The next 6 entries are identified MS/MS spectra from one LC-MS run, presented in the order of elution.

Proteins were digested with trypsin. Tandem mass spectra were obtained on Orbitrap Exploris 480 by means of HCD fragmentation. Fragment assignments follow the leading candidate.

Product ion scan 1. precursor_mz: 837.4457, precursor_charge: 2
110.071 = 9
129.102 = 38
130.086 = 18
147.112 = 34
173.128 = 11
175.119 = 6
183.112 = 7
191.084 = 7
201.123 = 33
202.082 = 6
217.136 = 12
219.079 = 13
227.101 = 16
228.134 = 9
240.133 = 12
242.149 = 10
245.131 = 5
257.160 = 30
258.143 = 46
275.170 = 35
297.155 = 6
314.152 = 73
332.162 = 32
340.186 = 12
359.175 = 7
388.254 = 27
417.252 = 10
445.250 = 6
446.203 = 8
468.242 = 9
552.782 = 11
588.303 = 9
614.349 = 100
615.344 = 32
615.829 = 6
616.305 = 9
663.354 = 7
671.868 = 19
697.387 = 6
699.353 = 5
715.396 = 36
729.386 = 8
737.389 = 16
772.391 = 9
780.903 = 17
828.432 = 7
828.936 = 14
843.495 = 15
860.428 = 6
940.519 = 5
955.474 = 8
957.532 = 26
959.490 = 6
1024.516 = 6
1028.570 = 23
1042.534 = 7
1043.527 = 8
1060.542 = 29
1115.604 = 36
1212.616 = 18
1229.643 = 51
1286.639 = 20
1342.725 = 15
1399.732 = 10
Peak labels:
* 129.102 = y1-H2O
* 130.086 = y1-NH3
* 147.112 = y1
* 173.128 = a2
* 183.112 = b2-H2O
* 191.084 = SM-CO internal
* 201.123 = b2
* 202.082 = NS internal
* 217.136 = ML-CO internal
* 219.079 = SM internal
* 227.101 = PE internal
* 228.134 = LN internal
* 242.149 = IQ internal
* 245.131 = ML internal
* 257.160 = y2-H2O
* 258.143 = y2-NH3
* 275.170 = y2
* 314.152 = b3-H2O
* 332.162 = b3
* 340.186 = PEI internal
* 359.175 = MLN internal
* 388.254 = y3
* 417.252 = a4
* 445.250 = b4
* 446.203 = SMLN internal
* 468.242 = PEIQ internal
* 614.349 = y5
* 663.354 = y12-NH3^2
* 671.868 = y12^2
* 697.387 = y6-H2O
* 699.353 = b7-H2O
* 715.396 = y6
* 737.389 = y13^2
* 772.391 = y14-NH3^2
* 780.903 = y14^2
* 828.432 = parent-H2O^2
* 828.936 = parent-NH3^2
* 843.495 = y7
* 957.532 = y8
* 959.490 = b9
* 1028.570 = y9
* 1042.534 = b10-H2O
* 1060.542 = b10
* 1115.604 = y10
* 1212.616 = y11-NH3
* 1229.643 = y11
* 1286.639 = b12
* 1342.725 = y12
* 1399.732 = b13
Match: ISMLNSANKTPEIQK (confidence 0.99)
Calculated monoisotopic mass: 1672.8818 Da; Bonds covered: 13 of 14; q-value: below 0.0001

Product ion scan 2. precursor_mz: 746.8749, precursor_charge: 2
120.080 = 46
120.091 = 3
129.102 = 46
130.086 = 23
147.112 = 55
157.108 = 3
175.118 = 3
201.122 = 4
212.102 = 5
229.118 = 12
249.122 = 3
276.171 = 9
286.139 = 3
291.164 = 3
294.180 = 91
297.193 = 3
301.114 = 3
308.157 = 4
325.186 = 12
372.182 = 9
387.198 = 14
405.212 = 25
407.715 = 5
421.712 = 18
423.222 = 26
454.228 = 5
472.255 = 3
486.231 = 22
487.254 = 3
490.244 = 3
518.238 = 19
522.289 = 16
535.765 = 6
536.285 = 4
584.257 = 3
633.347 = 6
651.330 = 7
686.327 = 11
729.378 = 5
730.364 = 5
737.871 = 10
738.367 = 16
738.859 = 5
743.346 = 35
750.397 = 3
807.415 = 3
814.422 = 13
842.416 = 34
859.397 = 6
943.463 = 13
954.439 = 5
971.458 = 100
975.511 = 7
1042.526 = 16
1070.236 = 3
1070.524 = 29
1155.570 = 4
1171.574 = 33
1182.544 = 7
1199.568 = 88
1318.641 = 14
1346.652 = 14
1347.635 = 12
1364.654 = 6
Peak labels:
* 120.080 = Imm-F
* 129.102 = y1-H2O
* 130.086 = y1-NH3
* 147.112 = y1
* 201.122 = VE-CO internal
* 229.118 = VE internal
* 276.171 = y2-H2O
* 286.139 = GVE internal
* 294.180 = y2
* 325.186 = PAGV internal
* 372.182 = b7^2
* 387.198 = b3
* 405.212 = y3-H2O
* 421.712 = b8^2
* 423.222 = y3
* 454.228 = PAGVE internal
* 486.231 = b9^2
* 490.244 = a4
* 518.238 = b4
* 522.289 = y4
* 535.765 = b10^2
* 651.330 = y5
* 686.327 = b6
* 737.871 = parent-H2O^2
* 738.367 = parent-NH3^2
* 743.346 = b7
* 750.397 = y6
* 807.415 = y7
* 814.422 = a8
* 842.416 = b8
* 943.463 = a9
* 954.439 = b9-NH3
* 971.458 = b9
* 975.511 = y9
* 1042.526 = a10
* 1070.524 = b10
* 1171.574 = a11
* 1182.544 = b11-NH3
* 1199.568 = b11
* 1318.641 = y12-H2O
* 1346.652 = b12
Match: RTEMPAGVEVEFK (confidence 0.99)
Calculated monoisotopic mass: 1491.7392 Da; Bonds covered: 9 of 12; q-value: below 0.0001

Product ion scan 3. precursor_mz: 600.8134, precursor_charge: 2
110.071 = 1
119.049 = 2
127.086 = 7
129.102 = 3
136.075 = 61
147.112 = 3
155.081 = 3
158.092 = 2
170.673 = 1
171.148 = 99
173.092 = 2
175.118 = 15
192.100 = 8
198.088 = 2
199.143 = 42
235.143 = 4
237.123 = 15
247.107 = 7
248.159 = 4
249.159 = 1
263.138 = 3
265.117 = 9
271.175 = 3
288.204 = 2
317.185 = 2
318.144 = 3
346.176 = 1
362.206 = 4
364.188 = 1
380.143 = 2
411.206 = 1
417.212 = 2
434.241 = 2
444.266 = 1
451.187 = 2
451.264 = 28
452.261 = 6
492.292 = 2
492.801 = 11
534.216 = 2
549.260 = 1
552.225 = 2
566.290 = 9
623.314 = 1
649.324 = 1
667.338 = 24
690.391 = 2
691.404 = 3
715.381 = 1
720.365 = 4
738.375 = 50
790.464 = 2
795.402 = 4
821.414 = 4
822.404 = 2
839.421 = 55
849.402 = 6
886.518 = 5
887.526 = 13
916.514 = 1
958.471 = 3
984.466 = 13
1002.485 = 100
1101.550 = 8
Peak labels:
* 136.075 = Imm-Y
* 155.081 = TA-H2O internal
* 158.092 = y1-NH3
* 171.148 = a2
* 173.092 = TA internal
* 175.118 = y1
* 199.143 = b2
* 235.143 = VY-CO internal
* 237.123 = YT-CO internal
* 247.107 = YT-H2O internal
* 263.138 = VY internal
* 265.117 = YT internal
* 271.175 = y2-NH3
* 288.204 = y2
* 346.176 = VYT-H2O internal
* 362.206 = b3
* 364.188 = VYT internal
* 380.143 = TDY internal
* 411.206 = y7-H2O^2
* 434.241 = y3-NH3
* 451.264 = y3
* 549.260 = y4-NH3
* 566.290 = y4
* 649.324 = y5-H2O
* 667.338 = y5
* 720.365 = y6-H2O
* 738.375 = y6
* 821.414 = y7-H2O
* 839.421 = y7
* 984.466 = y8-H2O
* 1002.485 = y8
* 1101.550 = y9
Match: VVYTATDYLR (confidence 0.99)
Calculated monoisotopic mass: 1199.6186 Da; Bonds covered: 9 of 9; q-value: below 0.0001

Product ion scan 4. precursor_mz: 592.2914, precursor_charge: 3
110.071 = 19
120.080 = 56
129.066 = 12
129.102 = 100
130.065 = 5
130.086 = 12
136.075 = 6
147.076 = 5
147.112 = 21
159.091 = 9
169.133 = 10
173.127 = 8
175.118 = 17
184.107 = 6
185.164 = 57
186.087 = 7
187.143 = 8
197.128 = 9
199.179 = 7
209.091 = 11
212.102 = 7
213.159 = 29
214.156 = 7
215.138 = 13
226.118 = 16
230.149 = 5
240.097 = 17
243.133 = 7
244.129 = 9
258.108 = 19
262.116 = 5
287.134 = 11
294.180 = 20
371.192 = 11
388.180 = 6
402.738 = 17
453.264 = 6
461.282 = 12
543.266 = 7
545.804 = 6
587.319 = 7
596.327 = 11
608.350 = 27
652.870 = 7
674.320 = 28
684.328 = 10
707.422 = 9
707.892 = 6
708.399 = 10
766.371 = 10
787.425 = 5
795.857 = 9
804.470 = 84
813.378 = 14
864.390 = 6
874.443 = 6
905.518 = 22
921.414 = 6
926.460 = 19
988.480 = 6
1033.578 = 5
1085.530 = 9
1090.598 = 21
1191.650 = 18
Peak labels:
* 120.080 = Imm-F
* 129.102 = y1-H2O
* 130.086 = y1-NH3
* 147.112 = y1
* 226.118 = b2-H2O
* 244.129 = b2
* 294.180 = y2
* 684.328 = y5
* 766.371 = y12^2
* 813.378 = y6
* 926.460 = y7
Match: DKFNDTKLENFEFK (confidence 0.90)
Calculated monoisotopic mass: 1773.8574 Da; Bonds covered: 6 of 13; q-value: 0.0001
Probable co-eluting peptide: VLEQLTGQTPVFSKAR/3 at m/z 592.00, with y1 175.118, b2 213.159, y4 461.282, y5 608.350, y6 707.422, y7 804.470, y8 905.518, y9 1033.578, y10 1090.598, y11 1191.650

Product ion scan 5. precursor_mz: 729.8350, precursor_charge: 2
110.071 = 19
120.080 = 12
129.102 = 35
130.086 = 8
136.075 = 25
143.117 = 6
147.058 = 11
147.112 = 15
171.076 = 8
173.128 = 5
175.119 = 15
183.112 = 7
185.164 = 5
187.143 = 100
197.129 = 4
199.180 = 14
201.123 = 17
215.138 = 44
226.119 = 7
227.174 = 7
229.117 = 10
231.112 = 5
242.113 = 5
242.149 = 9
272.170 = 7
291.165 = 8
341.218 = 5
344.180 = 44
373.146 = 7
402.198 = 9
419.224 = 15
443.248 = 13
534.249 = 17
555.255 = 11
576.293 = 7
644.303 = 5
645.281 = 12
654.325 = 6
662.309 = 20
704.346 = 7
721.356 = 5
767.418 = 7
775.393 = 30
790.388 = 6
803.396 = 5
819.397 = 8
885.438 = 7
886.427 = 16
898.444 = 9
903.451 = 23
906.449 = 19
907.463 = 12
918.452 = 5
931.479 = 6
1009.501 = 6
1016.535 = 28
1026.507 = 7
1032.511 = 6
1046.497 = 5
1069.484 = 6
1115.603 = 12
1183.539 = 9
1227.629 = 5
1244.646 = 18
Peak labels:
* 120.080 = Imm-F
* 136.075 = Imm-Y
* 175.119 = y1
* 272.170 = y2
* 373.146 = b3-NH3
* 819.397 = y7
* 1069.484 = y9
* 1183.539 = y10
Match: QFNYSSSMEIPR (confidence 0.90)
Calculated monoisotopic mass: 1457.6609 Da; Bonds covered: 5 of 11; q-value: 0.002
Probable co-eluting peptide: TIEVLQLQDQGSK/2 at m/z 729.89, with y1 147.112, b2 215.138, y3 291.165, b3 344.180, y4 419.224, b4 443.248, y5 534.249, y6 662.309, y7 775.393, y8 903.451, y9 1016.535, y10 1115.603, y11 1244.646

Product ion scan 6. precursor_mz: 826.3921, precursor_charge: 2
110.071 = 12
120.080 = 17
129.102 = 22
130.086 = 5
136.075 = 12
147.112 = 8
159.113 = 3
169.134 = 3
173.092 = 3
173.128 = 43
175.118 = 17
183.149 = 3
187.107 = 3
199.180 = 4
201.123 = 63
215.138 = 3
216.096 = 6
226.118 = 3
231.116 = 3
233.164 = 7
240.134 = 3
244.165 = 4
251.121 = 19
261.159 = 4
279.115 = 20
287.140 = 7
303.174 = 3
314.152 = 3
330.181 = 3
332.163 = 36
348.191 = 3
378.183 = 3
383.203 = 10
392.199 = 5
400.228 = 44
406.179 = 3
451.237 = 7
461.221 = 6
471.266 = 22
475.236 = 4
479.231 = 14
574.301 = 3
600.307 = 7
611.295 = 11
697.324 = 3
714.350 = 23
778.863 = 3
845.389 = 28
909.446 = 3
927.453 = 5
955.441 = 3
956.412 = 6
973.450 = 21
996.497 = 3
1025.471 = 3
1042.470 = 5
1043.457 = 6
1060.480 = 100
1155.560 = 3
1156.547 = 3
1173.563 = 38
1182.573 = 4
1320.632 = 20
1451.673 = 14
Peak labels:
* 120.080 = Imm-F
* 173.128 = a2
* 175.118 = y1
* 201.123 = b2
* 216.096 = SQ internal
* 226.118 = APG internal
* 231.116 = VM internal
* 233.164 = FI-CO internal
* 251.121 = MF-CO internal
* 261.159 = FI internal
* 279.115 = MF internal
* 303.174 = y3
* 314.152 = b3-H2O
* 330.181 = FIS-H2O internal
* 332.163 = b3
* 348.191 = FIS internal
* 378.183 = VMF internal
* 383.203 = y4-NH3
* 392.199 = MFI internal
* 400.228 = y4
* 451.237 = a4
* 461.221 = b4-H2O
* 471.266 = y5
* 479.231 = b4
* 574.301 = b5-H2O
* 600.307 = y6
* 697.324 = y7-NH3
* 714.350 = y7
* 845.389 = y8
* 955.441 = y9-H2O
* 973.450 = y9
* 1042.470 = y10-H2O
* 1043.457 = y10-NH3
* 1060.480 = y10
* 1155.560 = y11-H2O
* 1156.547 = y11-NH3
* 1173.563 = y11
* 1320.632 = y12
* 1451.673 = y13
Match: TVMFISQMNEAPGAR (confidence 0.90)
Calculated monoisotopic mass: 1650.7858 Da; Bonds covered: 12 of 14; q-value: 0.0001